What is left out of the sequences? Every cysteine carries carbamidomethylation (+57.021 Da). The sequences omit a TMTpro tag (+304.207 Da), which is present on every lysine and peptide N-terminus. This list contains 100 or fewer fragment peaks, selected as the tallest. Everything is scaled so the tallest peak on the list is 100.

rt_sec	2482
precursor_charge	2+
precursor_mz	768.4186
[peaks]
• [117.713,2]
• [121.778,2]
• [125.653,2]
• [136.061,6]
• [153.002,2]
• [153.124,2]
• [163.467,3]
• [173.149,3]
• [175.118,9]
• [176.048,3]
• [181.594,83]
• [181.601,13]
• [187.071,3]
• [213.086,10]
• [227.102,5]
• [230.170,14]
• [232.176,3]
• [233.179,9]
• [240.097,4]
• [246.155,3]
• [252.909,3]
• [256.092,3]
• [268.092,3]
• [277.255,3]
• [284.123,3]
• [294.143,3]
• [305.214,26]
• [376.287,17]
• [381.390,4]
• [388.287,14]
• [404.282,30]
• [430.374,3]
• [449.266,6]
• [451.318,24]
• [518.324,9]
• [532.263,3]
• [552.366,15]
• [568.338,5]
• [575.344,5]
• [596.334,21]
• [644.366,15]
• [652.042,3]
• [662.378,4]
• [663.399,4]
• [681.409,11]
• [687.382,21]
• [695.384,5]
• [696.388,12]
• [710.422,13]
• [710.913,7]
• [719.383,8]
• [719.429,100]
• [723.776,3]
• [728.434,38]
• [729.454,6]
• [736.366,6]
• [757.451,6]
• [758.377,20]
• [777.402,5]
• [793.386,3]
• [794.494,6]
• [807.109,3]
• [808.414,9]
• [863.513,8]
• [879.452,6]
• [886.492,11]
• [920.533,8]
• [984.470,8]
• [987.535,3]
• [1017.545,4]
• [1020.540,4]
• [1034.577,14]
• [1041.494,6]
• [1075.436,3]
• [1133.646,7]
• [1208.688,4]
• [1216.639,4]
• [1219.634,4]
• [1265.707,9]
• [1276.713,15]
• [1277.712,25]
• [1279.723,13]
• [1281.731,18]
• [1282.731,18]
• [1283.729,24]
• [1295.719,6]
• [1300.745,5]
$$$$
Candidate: VNGS[+79.9663]LETK
Match probability: 0.99
Chemical formula: C51[13C]14H113N12[15N]4O23P
Theoretical neutral mass: 1534.8253 Da
Precursor mass error: -1.7 ppm
Matched intensity: 35%
Backbone bonds with an ion: 7 of 7
From protein: Non-selective voltage-gated ion channel VDAC1 (Vdac1, Q60932)
Organism: Mus musculus
Residues the ladder does not order: none
Explained peaks:
* 719.43 = precursor-H3PO4++
* 404.28 = b1+
* 305.21 = intact tag
* 451.32 = y1+
* 376.29 = a1+
* 644.37 = b4-H3PO4+
* 552.37 = y2+
* 1034.58 = y7-H3PO4+
* 681.41 = y3+
* 886.49 = b6-H3PO4+
* 518.32 = b2+
* 920.53 = y6-H3PO4+
* 984.47 = b6+
* 863.51 = y5-H3PO4+
* 794.49 = y4+
* 757.45 = b5-H3PO4+
* 575.34 = b3+
* 663.40 = y3-H2O+
* 987.54 = b7-H3PO4+

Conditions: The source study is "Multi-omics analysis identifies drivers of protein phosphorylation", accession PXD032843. The sample analysed here came from Mus musculus. Conditions of this sample: strain: Collaborative Cross strains (mixed in multiplex); material: heart; treatment: fasted 6 hours; extract: Fe-NTA phosphopeptide enrichment; multiplexed samples: male and female mice of 58 Collaborative Cross strains plus pooled reference. Enzymatic digestion was performed using trypsin. The spectra were recorded with HCD fragmentation.